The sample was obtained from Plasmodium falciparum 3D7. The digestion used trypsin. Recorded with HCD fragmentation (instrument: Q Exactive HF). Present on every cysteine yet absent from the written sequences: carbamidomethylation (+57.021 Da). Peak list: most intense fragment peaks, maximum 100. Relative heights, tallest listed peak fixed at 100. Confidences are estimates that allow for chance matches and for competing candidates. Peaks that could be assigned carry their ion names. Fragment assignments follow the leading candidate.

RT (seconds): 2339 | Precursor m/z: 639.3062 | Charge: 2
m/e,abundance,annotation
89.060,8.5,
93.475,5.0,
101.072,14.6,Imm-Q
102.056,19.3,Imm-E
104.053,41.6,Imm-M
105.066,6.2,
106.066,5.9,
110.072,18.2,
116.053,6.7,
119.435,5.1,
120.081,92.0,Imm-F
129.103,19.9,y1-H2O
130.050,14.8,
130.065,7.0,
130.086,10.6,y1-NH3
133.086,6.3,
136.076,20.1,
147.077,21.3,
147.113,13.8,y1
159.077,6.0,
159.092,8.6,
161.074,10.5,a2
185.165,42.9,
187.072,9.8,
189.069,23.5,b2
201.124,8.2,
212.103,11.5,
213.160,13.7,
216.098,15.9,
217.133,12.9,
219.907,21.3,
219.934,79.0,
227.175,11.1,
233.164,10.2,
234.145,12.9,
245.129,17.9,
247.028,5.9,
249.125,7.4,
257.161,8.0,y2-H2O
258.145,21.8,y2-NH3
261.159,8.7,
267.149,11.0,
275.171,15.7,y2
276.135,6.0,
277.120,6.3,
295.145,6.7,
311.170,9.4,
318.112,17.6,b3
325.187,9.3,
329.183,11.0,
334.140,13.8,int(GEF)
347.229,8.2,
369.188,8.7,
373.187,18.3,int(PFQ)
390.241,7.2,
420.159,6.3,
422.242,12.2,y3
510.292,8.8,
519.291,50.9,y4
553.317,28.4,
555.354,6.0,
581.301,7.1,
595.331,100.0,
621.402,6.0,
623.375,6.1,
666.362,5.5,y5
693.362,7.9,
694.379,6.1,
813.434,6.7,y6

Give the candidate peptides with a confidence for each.
MGEFFFPFQK (99%)

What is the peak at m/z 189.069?
You are looking at b2 at m/z 189.069, which corresponds to the first 2 residues (MG), charge 1+.